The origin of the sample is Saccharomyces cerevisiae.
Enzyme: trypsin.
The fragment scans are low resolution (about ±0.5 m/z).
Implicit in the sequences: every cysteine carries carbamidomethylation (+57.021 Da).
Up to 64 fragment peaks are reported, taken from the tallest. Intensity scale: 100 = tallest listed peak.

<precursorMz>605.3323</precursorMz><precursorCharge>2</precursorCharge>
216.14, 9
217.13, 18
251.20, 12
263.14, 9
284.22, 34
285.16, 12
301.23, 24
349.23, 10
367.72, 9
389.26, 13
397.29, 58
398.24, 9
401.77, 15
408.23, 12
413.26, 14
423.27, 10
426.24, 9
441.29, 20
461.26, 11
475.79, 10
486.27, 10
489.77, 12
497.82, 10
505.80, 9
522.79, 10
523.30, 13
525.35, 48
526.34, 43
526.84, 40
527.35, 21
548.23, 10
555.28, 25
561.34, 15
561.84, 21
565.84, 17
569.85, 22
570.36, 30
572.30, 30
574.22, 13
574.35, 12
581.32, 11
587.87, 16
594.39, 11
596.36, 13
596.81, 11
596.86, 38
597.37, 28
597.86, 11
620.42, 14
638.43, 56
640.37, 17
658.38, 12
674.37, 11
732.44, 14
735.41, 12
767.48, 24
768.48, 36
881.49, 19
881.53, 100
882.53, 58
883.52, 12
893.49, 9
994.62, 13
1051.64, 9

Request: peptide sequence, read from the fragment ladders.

The precursor ion at m/z 605.3323 carries charge 2+, so its neutral mass is 1208.650 Da.

y series read C-terminus first; origin at water plus a proton (19.018):
y2 284.22: +265.20 = possibly H + K/Q (order not shown)
y3 397.29: +113.07 = L/I
y4 525.35: +128.06 = K/Q
y5 638.43: +113.08 = L/I
y6 767.48: +129.05 = E
y7 881.53: +114.05 = N
y8 994.62: +113.09 = L/I
y9 1051.64: +57.02 = G
What is left from the last y ion to MH+: 158.02 = possibly A + S, or G + T (order not shown)

Reading the b ions from the N-terminus, with a proton (1.007) as the start:
b 216.14: +215.13 = possibly K/Q + S, or N + T (order not shown)
b 572.30: +356.16 = an unassigned stretch

Sequence with mass gaps: [158.02 Da]GLNEL(K/Q)L[265.20 Da]. Leu and Ile weigh the same, so both are written L.

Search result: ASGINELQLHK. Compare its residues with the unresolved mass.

Gap 158.02 -> AS (158.069)
Gap 265.20 -> HK (265.154)
Whole peptide: calculated 1208.651 Da, measured 1208.650.

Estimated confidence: firm, 99%
Labelled peaks: 284.22 (y2); 397.29 (y3); 525.35 (y4); 638.43 (y5); 767.48 (y6); 881.53 (y7); 441.29 (y7^2); 994.62 (y8); 497.82 (y8^2); 1051.64 (y9); 569.85 (y10^2); 216.14 (b3); 572.30 (b6); 426.24 (b5-NH3); 555.28 (b6-NH3); 301.23 (a4); 596.36 (parent-H2O^2); 398.24 (y3 iso1); 882.53 (y7 iso1)